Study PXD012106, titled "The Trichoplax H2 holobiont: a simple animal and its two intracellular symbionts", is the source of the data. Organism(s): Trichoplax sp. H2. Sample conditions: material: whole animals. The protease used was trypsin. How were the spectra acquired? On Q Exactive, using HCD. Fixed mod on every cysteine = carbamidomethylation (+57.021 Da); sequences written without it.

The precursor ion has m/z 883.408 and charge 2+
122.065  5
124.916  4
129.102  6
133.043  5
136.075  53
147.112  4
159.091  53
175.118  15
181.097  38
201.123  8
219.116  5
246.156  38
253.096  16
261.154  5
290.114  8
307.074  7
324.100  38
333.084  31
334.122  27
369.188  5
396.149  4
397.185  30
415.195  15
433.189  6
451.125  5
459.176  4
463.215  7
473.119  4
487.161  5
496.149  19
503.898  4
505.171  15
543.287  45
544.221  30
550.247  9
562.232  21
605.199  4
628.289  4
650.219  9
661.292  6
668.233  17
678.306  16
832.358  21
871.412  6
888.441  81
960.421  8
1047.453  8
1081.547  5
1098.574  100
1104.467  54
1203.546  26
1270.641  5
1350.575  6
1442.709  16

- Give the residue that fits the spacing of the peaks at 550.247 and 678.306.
  That is a gap of 128.059, so it matches glutamine (Q) (residue mass 128.059).

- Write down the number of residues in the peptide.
  16 residues.

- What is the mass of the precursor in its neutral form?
  The expression (m/z − 1.00728) × 2 evaluates to 1764.801 Da.

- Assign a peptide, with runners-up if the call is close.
  YCGDTAPLPIQSSDNK [high, 99%]

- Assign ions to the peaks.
  y1-H2O	129.102
imm. C(cam)	133.043
imm. Y	136.075
y1	147.112
y2	261.154
b2	324.100
internal-CGD	333.084
y4	463.215
b4	496.149
y5	550.247
internal-PIQSSD	628.289
b6-H2O	650.219
b6	668.233
y6	678.306
y8-NH3	871.412
y8	888.441
y10-NH3	1081.547
y10	1098.574
y12	1270.641
y14	1442.709
Apparently also in the isolation window: EVWM[Oxidation]VGSQCEPAEAR/2 at m/z 882.89, with y1 175.118, y2 246.156, b3 415.195, y5 543.287, b4 562.232, y7 832.358, y8 960.421, y9 1047.453, y10 1104.467, y11 1203.546, y12 1350.575